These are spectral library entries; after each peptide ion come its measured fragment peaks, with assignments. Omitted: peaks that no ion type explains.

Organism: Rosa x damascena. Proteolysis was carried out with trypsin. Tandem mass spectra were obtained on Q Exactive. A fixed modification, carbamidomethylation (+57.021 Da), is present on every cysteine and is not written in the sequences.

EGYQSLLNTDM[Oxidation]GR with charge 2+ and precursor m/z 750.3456
101.072 <174> <immonium Q>
136.076 <999> <immonium Y>
169.061 <50> <b2-H2O>
175.119 <26> <y1>
187.071 <156> <b2>
193.097 <71> <int(GY-CO)>
198.087 <93> <int(QS-H2O)>
216.098 <50> <int(QS)>
221.092 <42> <int(GY)>
232.141 <70> <y2>
292.130 <218> <int(YQ)>
315.176 <99> <y3-CH4SO>
332.124 <164> <b3-H2O>
349.150 <222> <int(GYQ)>
350.132 <96> <b3>
379.175 <185> <y3>
430.206 <25> <y4-CH4SO>
460.184 <132> <b4-H2O>
478.193 <43> <b4>
494.203 <71> <y4>
531.253 <78> <y5-CH4SO>
547.215 <158> <b5-H2O>
565.225 <45> <b5>
566.772 <68> <y10-H2O++>
595.253 <180> <y5>
645.296 <364> <y6-CH4SO>
691.279 <24> <y6-H2O>
692.266 <68> <y6-NH3>
709.293 <626> <y6>
758.379 <498> <y7-CH4SO>
805.349 <68> <y7-NH3>
822.378 <625> <y7>
871.461 <191> <y8-CH4SO>
935.462 <295> <y8>
958.497 <478> <y9-CH4SO>
1005.467 <62> <y9-NH3>
1022.495 <593> <y9>
1086.551 <94> <y10-CH4SO>
1150.552 <107> <y10>
Probability: 99%

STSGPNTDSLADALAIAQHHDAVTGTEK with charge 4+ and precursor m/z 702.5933
101.071 <211> <immonium Q>
102.055 <414> <immonium E>
129.102 <313> <y1-H2O>
130.086 <195> <y1-NH3>
147.113 <554> <y1>
155.082 <272> <int(GP)>
157.134 <146> <int(LA-CO)>
161.093 <311> <a2>
171.077 <279> <b2-H2O>
185.128 <140> <int(LA)>
187.072 <105> <int(AD)>
189.087 <346> <b2>
203.103 <169> <int(TE-CO)>
212.103 <178> <int(PN)>
213.087 <133> <int(TE-H2O)>
231.097 <128> <int(TE)>
258.109 <216> <b3-H2O>
315.129 <103> <b4-H2O>
371.193 <121> <int(LADA)>
434.223 <106> <y4>
535.273 <180> <y5>
547.767 <166> <y10++>
603.284 <114> <y11-NH3++>
647.313 <370> <y12++>
705.377 <147> <y7>
739.374 <999> <y14++>
795.916 <475> <y15++>
820.403 <278> <y8>
825.736 <109> <y24+++>
829.340 <136> <b9-H2O>
831.438 <284> <y16++>
847.341 <117> <b9>
888.948 <376> <y17++>
924.471 <401> <y18++>
957.469 <280> <y9>
1024.531 <137> <y20++>
1082.041 <134> <y21++>
1094.526 <221> <y10>
1146.487 <108> <b12>
1293.616 <139> <y12>
Probability: 99%